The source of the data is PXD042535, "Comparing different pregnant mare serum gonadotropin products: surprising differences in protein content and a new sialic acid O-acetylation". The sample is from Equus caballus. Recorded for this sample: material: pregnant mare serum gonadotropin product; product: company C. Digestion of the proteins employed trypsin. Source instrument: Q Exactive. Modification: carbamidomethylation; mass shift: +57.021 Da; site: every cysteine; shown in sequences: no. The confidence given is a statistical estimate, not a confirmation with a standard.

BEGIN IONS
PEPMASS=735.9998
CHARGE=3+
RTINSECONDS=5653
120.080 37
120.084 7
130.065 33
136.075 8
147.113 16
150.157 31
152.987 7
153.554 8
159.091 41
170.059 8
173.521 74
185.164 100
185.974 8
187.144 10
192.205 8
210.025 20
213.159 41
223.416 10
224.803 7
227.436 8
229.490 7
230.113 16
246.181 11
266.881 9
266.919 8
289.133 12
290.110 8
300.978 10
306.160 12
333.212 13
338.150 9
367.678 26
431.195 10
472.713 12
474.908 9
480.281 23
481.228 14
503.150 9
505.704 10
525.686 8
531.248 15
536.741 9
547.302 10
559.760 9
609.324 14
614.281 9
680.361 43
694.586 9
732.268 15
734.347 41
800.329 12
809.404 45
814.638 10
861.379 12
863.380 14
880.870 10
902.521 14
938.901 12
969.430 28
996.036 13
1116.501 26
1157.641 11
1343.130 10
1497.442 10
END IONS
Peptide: LVWEDAM(+15.99)TQFCEAEFSVK, high
Calculated mass: 2204.9758 Da
Error: +0.8 ppm
Bonds covered: 11 of 17
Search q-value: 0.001
Source protein: Extracellular matrix protein 1 (ECM1, F6QYS3)
Residues: 257-274
Organism: Equus caballus
Neutral mass: 2204.978 Da
Order not shown by the fragments: L1-V2, W3-M7, T8-Q9
Fragment matches: y1 +K = 147.11, y2 +V = 246.18, y3 +S = 333.21, y4 +F = 480.28, y5 +E = 609.32, y6 +A = 680.36, y7 +E = 809.40, y8 +C = 969.43, y9 +F = 1116.50, b2 +LV = 213.16, b7 = 861.38, a2 = 185.16, int. TQ = 230.11, imm. F = 120.08, imm. W = 159.09